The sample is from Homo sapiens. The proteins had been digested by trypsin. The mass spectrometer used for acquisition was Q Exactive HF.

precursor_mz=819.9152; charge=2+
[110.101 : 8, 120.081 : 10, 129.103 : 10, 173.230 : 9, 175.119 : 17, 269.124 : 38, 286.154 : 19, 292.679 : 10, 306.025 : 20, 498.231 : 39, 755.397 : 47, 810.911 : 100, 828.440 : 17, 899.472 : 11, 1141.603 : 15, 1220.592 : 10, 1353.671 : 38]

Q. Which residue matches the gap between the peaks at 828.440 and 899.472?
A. The gap equals 71.032 and corresponds to alanine (A), which has a residue mass of 71.037.

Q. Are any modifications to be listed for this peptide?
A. No, nothing to report.

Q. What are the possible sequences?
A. ERPDLEAPAPGSPFR
Probability: 0.99

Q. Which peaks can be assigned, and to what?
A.
- 120.08: immonium F
- 175.12: y1
- 269.12: b2-NH3
- 286.15: b2
- 498.23: b4
- 755.40: y14 2+
- 810.91: parent-H2O 2+
- 828.44: y8
- 899.47: y9
- 1141.60: y11
- 1220.59: b12
- 1353.67: y13

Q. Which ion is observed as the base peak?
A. m/z 810.911 is identified as parent-H2O 2+, representing the whole peptide after loss of water.

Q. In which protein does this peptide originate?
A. Kinesin-like protein KIF13B (KIF13B, Q9NQT8), residues 1633 to 1647.